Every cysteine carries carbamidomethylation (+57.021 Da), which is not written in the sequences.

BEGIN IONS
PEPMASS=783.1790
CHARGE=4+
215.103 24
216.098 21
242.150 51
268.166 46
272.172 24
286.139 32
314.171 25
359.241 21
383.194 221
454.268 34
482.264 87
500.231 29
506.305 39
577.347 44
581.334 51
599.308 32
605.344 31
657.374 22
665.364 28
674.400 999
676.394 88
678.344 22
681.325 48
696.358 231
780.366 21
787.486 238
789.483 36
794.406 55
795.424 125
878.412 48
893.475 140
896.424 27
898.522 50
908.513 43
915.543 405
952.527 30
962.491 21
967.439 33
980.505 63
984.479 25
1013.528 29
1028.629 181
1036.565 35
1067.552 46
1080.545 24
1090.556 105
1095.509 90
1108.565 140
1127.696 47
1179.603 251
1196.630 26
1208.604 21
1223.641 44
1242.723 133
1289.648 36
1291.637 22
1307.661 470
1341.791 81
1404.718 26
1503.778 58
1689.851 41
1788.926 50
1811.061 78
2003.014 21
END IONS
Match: VITDVHEVSQAQPVADVVDVIQLPAFLAR, probability 99%
PTMs: none
Elemental formula: C141H229N37O43
Error: -0.0 ppm
Explained intensity: 76%
Bonds covered: 20 of 28
Source protein: 2-dehydro-3-deoxyphosphooctonate aldolase (kdsA, A0A7H8UJI3)
Protein's organism: Enterobacter cloacae
Measured neutral mass: 3128.687 Da
Stretches of unproven order: V1-H6, A15-D16, L27-R29
Identified fragments:
| m/z | ion |
|---|---|
| 359.24 | y3 |
| 506.31 | y4 |
| 577.35 | y5 |
| 674.40 | y6 |
| 787.49 | y7 |
| 915.54 | y8 |
| 1028.63 | y9 |
| 1127.70 | y10 |
| 1242.72 | y11 |
| 1341.79 | y12 |
| 665.36 | b6 |
| 794.41 | b7 |
| 893.48 | b8 |
| 980.51 | b9 |
| 1108.57 | b10 |
| 1179.60 | b11 |
| 1307.66 | b12 |
| 1404.72 | b13 |
| 1503.78 | b14 |
| 1689.85 | b16 |
| 1788.93 | b17 |
| 2003.01 | b19 |
| 657.37 | y6-NH3 |
| 898.52 | y8-NH3 |
| 962.49 | b9-H2O |
| 1090.56 | b10-H2O |
| 1289.65 | b12-H2O |
| 215.10 | internal DV |
| 216.10 | internal SQ |
| 242.15 | internal IQ |
| 268.17 | internal PVA |
| 286.14 | internal VAD |
| 314.17 | internal DVV |
| 383.19 | internal PVAD |
| 482.26 | internal PVADV |
| 581.33 | internal PVADVV |

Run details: The sample was prepared from Enterobacter cloacae. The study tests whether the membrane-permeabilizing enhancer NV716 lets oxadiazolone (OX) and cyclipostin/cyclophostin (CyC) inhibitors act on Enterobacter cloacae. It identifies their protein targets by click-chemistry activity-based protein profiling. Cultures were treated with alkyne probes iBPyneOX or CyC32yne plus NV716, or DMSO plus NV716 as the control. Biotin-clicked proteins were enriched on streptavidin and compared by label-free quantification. The digestion used trypsin. Mass spectrometer: Q Exactive Plus. The peak lists were processed by MaxQuant, which moves fragments of known charge to their 1+ m/z.